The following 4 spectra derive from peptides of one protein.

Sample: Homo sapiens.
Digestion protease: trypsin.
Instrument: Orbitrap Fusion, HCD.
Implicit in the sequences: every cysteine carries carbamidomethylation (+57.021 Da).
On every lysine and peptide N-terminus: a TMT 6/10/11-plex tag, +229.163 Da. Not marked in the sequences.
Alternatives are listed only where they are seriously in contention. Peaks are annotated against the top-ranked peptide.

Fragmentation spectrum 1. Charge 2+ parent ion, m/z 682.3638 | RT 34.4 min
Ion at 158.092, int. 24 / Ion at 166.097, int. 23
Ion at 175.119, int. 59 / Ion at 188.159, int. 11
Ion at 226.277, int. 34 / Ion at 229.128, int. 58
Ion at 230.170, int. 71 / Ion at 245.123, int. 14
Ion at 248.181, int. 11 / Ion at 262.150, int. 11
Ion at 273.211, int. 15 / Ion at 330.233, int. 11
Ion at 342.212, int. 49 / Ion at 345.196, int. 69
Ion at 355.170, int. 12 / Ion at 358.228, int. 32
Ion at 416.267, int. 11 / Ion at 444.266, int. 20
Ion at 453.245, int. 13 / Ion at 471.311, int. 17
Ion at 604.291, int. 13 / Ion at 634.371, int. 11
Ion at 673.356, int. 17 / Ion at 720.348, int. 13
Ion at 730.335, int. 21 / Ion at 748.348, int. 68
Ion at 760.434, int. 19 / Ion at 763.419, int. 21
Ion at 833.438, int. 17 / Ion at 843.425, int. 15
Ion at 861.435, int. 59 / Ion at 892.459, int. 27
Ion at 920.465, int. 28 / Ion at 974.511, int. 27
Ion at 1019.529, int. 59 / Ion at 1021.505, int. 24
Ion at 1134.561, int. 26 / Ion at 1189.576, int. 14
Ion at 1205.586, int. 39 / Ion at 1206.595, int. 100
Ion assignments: 175.119 is y1; 262.150 is y2; 760.434 is y7; 920.465 is y8; 1019.529 is y9; 345.196 is b1; 444.266 is b2; 604.291 is b3; 748.348 is b5; 861.435 is b6; 974.511 is b7; 158.092 is y1-NH3; 245.123 is y2-NH3; 730.335 is b5-H2O; 843.425 is b6-H2O; 416.267 is a2; 833.438 is a6; 673.356 is precursor-H2O²⁺; 230.170 is cleaved tag
Ranking:
1) DVCGSLLQSR - confident

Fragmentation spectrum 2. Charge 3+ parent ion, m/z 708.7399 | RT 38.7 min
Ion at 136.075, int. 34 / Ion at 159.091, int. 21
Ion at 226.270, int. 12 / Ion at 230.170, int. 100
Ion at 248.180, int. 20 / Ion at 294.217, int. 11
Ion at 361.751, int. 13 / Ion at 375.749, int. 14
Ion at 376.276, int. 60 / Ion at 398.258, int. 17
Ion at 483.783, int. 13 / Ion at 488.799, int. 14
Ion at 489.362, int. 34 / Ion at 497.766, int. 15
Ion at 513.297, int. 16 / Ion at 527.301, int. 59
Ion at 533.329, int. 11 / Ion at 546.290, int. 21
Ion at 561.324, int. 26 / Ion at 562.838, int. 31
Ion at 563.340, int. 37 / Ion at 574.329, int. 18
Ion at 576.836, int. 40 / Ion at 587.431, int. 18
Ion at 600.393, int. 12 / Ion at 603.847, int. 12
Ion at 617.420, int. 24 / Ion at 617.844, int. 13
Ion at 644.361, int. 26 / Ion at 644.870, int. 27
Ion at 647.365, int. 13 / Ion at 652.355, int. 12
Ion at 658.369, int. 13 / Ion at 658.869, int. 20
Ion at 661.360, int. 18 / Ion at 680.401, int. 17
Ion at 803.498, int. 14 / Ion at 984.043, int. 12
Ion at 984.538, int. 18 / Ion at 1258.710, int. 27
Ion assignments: 376.276 is y1; 489.362 is y2; 617.420 is y3; 803.498 is y4; 587.431 is b1; 294.217 is b1²⁺; 375.749 is b2²⁺; 488.799 is b4²⁺; 574.329 is b6²⁺; 617.844 is b7²⁺; 661.360 is b8²⁺; 600.393 is y3-NH3; 652.355 is b8-H2O²⁺; 136.075 is Imm-Y; 159.091 is Imm-W; 230.170 is cleaved tag
Ranking:
1) KYPEGNSSWQIK - confident

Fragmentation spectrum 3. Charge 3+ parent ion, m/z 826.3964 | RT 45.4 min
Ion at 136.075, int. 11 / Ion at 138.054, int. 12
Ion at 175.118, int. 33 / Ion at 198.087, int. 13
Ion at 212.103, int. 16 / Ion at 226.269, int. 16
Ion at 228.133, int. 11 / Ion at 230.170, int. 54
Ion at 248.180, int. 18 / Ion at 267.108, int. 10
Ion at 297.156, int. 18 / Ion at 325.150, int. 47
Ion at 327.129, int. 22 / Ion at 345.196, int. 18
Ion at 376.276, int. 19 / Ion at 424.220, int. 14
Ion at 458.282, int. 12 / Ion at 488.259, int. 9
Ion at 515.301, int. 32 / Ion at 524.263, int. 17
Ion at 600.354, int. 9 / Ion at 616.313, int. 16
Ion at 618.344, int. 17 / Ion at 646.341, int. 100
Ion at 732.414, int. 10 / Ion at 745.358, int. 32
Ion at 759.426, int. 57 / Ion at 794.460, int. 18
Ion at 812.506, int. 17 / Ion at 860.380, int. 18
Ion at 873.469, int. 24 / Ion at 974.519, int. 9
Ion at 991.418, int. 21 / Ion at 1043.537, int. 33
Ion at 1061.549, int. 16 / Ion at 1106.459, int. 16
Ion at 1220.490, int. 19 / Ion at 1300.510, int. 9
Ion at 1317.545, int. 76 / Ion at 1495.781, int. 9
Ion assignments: 175.118 is y1; 488.259 is y4; 616.313 is y5; 745.358 is y6; 860.380 is y7; 991.418 is y8; 1106.459 is y9; 1220.490 is y10; 1317.545 is y11; 345.196 is b1; 458.282 is b2; 515.301 is b3; 646.341 is b4; 759.426 is b5; 873.469 is b6; 974.519 is b7; 1061.549 is b8; 1300.510 is y11-NH3; 1043.537 is b8-H2O; 618.344 is a4; 212.103 is internal-PN; 228.133 is internal-LN; 327.129 is internal-PND; 230.170 is cleaved tag
Ranking:
1) DIGMLNTSVPNDMDEQQNAR - probable

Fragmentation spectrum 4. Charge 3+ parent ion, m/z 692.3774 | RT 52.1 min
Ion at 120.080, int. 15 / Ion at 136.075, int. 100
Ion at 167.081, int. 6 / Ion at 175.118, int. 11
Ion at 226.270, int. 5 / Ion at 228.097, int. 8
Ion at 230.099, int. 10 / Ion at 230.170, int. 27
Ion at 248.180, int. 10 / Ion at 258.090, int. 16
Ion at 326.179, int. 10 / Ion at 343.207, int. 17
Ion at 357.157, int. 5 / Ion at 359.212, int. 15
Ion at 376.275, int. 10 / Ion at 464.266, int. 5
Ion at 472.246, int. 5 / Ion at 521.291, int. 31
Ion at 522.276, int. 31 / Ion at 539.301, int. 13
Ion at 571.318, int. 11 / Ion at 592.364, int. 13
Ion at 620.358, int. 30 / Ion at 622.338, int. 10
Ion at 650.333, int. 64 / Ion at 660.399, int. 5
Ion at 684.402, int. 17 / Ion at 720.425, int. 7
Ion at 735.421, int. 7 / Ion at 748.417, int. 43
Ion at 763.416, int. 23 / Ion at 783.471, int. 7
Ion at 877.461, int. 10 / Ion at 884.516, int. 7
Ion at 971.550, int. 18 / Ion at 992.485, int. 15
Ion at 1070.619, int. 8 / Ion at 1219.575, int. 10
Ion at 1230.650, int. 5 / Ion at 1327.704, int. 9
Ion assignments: 175.118 is y1; 343.207 is y3; 472.246 is y4; 571.318 is y5; 684.402 is y6; 783.471 is y7; 884.516 is y8; 971.550 is y9; 1070.619 is y10; 1230.650 is y11; 1327.704 is y12; 464.266 is b2; 521.291 is b3; 620.358 is b4; 748.417 is b5; 326.179 is y3-NH3; 592.364 is a4; 720.425 is a5; 357.157 is internal-PCV; 120.080 is Imm-F; 230.170 is cleaved tag
Ranking:
1) SFGVQPCVSTVLVEPAR - confident

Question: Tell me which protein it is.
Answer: F-box only protein 30 (FBXO30, Q8TB52).

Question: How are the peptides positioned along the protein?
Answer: DIGMLNTSVPNDMDEQQNAR (206-225), SFGVQPCVSTVLVEPAR (586-602), DVCGSLLQSR (645-654), KYPEGNSSWQIK (665-676).

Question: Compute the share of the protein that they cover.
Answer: 59/745 residues (8%).